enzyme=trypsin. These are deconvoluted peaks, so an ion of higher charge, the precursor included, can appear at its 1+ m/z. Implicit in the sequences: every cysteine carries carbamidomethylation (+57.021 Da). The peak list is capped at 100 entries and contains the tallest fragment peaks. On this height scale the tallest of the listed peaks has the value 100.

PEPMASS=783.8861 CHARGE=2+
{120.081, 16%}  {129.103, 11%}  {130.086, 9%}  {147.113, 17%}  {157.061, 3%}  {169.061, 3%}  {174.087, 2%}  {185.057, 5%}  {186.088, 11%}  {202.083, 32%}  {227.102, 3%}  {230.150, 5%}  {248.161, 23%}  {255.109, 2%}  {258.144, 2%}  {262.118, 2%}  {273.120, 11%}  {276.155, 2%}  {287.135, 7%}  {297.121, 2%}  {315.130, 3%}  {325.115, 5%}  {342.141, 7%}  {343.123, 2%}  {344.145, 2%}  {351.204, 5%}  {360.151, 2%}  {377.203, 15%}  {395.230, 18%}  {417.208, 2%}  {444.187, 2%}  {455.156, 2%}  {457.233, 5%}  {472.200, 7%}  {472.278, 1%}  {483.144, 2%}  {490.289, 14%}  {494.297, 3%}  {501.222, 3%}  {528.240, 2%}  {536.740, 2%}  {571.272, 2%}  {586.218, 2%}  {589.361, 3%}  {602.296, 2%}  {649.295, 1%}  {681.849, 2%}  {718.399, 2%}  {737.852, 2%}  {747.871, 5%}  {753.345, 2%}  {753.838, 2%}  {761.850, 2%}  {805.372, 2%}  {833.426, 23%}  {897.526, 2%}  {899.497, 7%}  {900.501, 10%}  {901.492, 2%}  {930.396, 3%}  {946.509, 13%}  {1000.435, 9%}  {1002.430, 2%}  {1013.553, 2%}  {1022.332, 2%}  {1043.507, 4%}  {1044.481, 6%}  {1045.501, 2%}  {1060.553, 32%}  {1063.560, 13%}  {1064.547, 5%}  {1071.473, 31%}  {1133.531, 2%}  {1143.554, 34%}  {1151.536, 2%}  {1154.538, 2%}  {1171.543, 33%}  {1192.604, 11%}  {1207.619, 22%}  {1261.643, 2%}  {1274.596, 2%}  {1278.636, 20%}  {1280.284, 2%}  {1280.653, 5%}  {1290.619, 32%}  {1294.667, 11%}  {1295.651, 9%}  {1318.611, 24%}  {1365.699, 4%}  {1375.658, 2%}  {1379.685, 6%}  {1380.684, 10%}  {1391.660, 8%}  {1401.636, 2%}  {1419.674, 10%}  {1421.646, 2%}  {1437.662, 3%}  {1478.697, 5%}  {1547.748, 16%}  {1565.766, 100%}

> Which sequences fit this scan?
1. SNASFNIDEVITEK	very high

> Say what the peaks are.
202.083 b2, 1060.553 y9, 833.426 y7, 1207.619 y10, 147.113 y1, 120.081 F immonium, 377.203 y3, 490.289 y4, 946.509 y8, 1294.667 y11, 129.103 y1-H2O, 273.120 b3, 130.086 y1-NH3, 342.141 b4-H2O, 185.057 b2-NH3, 457.233 internal-IDEV, 1365.699 y12, 589.361 y5, 344.145 internal-DEV, 718.399 y6, 343.123 b4-NH3, 360.151 b4, 255.109 b3-H2O, 174.087 a2, 276.155 y2, 258.144 y2-H2O, 1274.596 b12-NH3, 472.278 y4-H2O

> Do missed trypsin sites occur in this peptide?
No missed sites.

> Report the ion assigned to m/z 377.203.
It is y3 at m/z 377.203: the last 3 residues (TEK), charge 1+.

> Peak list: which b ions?
b2, b3 and b4.

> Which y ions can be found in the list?
y1, y2, y3, y4, y5, y6, y7, y8, y9, y10, y11 and y12.